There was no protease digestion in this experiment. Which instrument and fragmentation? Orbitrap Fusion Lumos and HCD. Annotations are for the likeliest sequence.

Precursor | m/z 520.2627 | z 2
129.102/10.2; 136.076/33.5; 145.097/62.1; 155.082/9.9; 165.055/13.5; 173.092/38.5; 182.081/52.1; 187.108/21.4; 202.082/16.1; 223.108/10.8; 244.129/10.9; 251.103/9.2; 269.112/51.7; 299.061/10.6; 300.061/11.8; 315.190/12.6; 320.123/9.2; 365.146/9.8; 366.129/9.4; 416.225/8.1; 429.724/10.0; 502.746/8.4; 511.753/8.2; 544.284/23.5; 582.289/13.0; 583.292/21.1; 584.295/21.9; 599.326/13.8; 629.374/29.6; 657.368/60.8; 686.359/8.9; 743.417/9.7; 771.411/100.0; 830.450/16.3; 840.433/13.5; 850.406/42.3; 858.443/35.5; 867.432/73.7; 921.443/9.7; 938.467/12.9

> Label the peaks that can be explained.
| m/z | ion |
|---|---|
| 182.081 | y1 |
| 269.112 | y2 |
| 867.432 | y7 |
| 938.467 | y8 |
| 173.092 | b2 |
| 416.225 | b4 |
| 544.284 | b5 |
| 657.368 | b6 |
| 771.411 | b7 |
| 858.443 | b8 |
| 429.724 | b8²⁺ |
| 251.103 | y2-H2O |
| 365.146 | y3-H2O |
| 366.129 | y3-NH3 |
| 850.406 | y7-NH3 |
| 921.443 | y8-NH3 |
| 155.082 | b2-H2O |
| 840.433 | b8-H2O |
| 145.097 | a2 |
| 629.374 | a6 |
| 743.417 | a7 |
| 830.450 | a8 |
| 511.753 | p-NH3²⁺ |
| 202.082 | int(NS) |
| 136.076 | immonium Y |

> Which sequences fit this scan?
TASRQINSY
Posterior probability: 99%

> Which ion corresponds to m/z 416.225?
The peak at m/z 416.225 is b4: the first 4 residues (TASR), charge 1+.